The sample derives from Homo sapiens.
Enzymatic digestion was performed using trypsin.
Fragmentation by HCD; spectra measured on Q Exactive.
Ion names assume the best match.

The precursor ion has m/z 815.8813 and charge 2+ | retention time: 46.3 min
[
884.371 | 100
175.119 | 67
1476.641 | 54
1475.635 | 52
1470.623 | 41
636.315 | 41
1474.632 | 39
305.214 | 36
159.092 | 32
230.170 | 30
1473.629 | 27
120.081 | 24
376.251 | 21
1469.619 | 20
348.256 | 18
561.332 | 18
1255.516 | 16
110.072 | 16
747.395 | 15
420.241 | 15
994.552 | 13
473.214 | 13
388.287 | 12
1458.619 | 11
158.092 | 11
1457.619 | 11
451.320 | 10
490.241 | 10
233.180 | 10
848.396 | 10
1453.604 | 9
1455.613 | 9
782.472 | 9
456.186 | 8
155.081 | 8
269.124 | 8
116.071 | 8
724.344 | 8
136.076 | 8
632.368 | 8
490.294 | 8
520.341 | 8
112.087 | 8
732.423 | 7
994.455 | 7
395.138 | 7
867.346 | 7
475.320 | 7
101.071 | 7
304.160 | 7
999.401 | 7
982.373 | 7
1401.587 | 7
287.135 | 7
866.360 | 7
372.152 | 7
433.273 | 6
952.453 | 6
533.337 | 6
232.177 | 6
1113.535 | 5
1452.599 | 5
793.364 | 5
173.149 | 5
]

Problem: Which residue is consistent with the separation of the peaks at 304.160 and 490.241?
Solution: The interval measures 186.081 and matches tryptophan (W), residue mass 186.079.

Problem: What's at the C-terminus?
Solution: It is arginine (R).

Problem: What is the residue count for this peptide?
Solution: 12 residues.

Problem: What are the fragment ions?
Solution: 175.12 y1, 304.16 y2, 490.24 y3, 724.34 y5, 884.37 y6, 999.40 y7, 1255.52 y11, 376.25 b1, 433.27 b2, 490.29 b3, 561.33 b4, 632.37 b5, 747.40 b6, 994.46 b8, 158.09 y1-NH3, 287.14 y2-NH3, 473.21 y3-NH3, 866.36 y6-H2O, 867.35 y6-NH3, 982.37 y7-NH3, 348.26 a1, 533.34 a4, 395.14 internal C(+57.02)SF, 112.09 immonium R-NH3, 120.08 immonium F, 159.09 immonium W, 305.21 intact tag

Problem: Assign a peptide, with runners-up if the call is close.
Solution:
* (+304.21)-AGGAADC(+57.02)SFWER	almost certain

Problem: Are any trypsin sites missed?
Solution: No missed sites.

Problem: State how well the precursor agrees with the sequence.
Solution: That is an error of -3.1 ppm, since the calculated m/z is 815.8838.

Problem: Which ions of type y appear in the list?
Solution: y1, y2, y3, y5, y6, y7 and y11.